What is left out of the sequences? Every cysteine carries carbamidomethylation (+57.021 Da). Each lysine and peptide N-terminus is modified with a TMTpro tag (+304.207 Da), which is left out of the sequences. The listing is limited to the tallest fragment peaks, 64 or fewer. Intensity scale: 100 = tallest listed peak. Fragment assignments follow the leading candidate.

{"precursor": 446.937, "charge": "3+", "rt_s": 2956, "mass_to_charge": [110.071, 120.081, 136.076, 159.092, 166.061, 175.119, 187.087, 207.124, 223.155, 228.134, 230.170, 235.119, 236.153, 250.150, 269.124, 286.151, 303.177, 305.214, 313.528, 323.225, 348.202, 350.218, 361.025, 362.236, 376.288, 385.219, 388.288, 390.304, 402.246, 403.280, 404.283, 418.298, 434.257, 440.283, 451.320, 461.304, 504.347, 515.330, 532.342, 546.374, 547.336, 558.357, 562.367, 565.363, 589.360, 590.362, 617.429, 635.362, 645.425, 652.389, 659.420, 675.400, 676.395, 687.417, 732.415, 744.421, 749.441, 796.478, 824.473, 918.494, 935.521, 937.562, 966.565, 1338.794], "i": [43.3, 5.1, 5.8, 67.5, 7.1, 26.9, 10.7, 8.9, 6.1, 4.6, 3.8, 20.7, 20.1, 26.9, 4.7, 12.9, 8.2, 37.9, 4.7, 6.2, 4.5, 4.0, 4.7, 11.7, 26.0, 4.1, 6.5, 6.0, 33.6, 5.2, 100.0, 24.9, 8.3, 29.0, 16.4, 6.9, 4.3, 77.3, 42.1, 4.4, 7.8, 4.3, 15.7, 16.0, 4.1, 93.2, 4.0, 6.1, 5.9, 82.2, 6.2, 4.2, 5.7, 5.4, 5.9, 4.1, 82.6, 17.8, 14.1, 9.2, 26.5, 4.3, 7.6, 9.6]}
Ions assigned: 175.119 (y1), 303.177 (y2), 402.246 (y3), 515.330 (y4), 652.389 (y5), 749.441 (y6), 935.521 (y7), 404.283 (b1), 590.362 (b2), 687.417 (b3), 824.473 (b4), 937.562 (b5), 286.151 (y2-NH3), 385.219 (y3-NH3), 635.362 (y5-NH3), 732.415 (y6-NH3), 918.494 (y7-NH3), 376.288 (a1), 562.367 (a2), 659.420 (a3), 796.478 (a4), 1338.794 (prec), 207.124 (PH-CO internal), 228.134 (VQ internal), 235.119 (PH internal), 348.202 (PHL internal), 350.218 (HLV internal), 110.071 (immonium H), 159.092 (immonium W), 305.214 (whole tag)
Best candidate: VWPHLVQR
Posterior probability: 0.99
Intensity explained: 72%
Cleavages seen: 7 of 7
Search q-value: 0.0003
Protein match: FAD-dependent oxidoreductase domain-containing protein 1 (Foxred1, A6JYJ8)
Residues: 388-395
Protein's organism: Rattus norvegicus
Precursor neutral mass: 1337.789 Da

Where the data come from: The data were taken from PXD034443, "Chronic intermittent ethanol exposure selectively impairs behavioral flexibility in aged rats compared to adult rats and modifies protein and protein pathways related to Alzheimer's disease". Organism(s): Rattus norvegicus. Sample details: material: hippocampus; time: aged (70 weeks old at start); tmt mix: ethanol gavage and water gavage rats; fraction: 18. The digest was prepared with trypsin. Which instrument? Q Exactive HF.